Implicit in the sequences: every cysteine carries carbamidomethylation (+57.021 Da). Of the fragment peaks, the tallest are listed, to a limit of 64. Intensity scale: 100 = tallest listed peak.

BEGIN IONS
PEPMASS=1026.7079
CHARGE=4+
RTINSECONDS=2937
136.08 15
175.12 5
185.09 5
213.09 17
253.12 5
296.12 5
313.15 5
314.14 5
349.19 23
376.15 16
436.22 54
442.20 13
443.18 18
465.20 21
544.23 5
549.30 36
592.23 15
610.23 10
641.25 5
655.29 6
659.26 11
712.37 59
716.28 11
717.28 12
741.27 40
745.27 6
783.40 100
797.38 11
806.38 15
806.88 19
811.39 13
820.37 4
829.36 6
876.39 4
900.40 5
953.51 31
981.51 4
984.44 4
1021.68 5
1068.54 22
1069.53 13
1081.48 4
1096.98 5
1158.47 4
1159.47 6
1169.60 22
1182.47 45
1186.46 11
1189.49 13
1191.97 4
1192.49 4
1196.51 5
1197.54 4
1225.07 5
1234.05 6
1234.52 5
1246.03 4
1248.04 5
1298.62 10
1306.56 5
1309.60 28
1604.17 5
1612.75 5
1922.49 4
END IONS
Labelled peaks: y1 +R at 175.12 | y3 +SS at 349.19 | y4 +S at 436.22 | y5 +I at 549.30 | y6 +Y at 712.37 | y7 +A at 783.40 | y9 +GI at 953.51 | y10 +D at 1068.54 | y11 +T at 1169.60 | y12 +E at 1298.62 | y15²⁺ +PSE at 806.38 | y24³⁺ at 876.39 | y15-H2O²⁺ at 797.38 | int(PS) at 185.09 | int(PSE-H2O) at 296.12 | int(PSQ) at 313.15 | int(PSE) at 314.14 | int(PSQE) at 442.20 | int(PSEET) at 544.23 | int(PSEETD) at 659.26 | immonium Y at 136.08 | y15²⁺+i at 806.88
Proposed peptide: [+42.0106]-HMDSVMPSQEPPVDDKNEDADLPSEETDGIAYISSSR
Conf.: very likely, 90%
Mods: acetylation on the N-terminus
Formula: C170H263N45O69S2
Calculated mass: 4102.7896 Da
Bonds covered: 12 of 36
Residues the ladder does not order: H1-V13, D14-L22, P23-E25, G29-I30

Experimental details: The sample material stems from Homo sapiens. Digestion of the proteins employed trypsin. Frag. method: HCD.